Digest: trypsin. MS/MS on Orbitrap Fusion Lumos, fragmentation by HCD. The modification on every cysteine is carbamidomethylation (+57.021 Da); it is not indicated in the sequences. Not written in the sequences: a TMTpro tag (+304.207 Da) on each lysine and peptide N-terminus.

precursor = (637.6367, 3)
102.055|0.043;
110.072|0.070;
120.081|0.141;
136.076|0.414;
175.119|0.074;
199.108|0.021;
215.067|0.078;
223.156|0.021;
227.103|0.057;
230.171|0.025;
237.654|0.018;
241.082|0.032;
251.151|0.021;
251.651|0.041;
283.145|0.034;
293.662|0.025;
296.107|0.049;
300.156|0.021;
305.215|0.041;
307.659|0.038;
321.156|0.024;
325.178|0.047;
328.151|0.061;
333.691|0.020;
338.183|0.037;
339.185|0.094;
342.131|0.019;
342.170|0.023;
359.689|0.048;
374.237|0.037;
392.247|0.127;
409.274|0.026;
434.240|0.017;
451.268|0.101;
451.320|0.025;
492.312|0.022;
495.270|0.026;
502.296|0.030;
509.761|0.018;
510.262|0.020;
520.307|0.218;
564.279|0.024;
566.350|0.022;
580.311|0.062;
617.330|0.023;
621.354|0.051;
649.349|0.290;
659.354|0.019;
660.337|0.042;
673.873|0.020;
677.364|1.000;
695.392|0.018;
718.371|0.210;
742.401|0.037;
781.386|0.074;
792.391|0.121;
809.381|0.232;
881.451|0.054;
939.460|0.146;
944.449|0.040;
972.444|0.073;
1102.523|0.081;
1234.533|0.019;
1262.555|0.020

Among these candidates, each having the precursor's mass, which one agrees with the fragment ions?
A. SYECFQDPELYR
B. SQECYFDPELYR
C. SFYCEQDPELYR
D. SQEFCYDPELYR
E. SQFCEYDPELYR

Selected: B, SQECYFDPELYR. Match counts for b and y ions: 9 for A, 16 for B, 9 for C, 12 for D and 10 for E.

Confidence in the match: 99%
Fragment annotation: {"y(1)": 175.119, "y(2)": 338.183, "y(3)": 451.268, "y(4)": 580.311, "y(5)": 677.364, "y(5) 2+": 339.185, "y(6)": 792.391, "y(7)": 939.460, "y(8)": 1102.523, "y(9)": 1262.555, "b(1)": 392.247, "b(2)": 520.307, "b(3)": 649.349, "b(4)": 809.381, "b(5)": 972.444, "b(7)": 1234.533, "y(2)-NH3": 321.156, "y(3)-NH3": 434.240, "y(5)-H2O": 659.354, "y(5)-NH3": 660.337, "b(2)-H2O": 502.296, "a(2)": 492.312, "a(3)": 621.354, "a(4)": 781.386, "a(5)": 944.449, "PE-CO internal": 199.108, "PE internal": 227.103, "DPE internal": 342.131, "Imm-E": 102.055, "Imm-F": 120.081, "Imm-Y": 136.076, "cleaved tag": 305.215}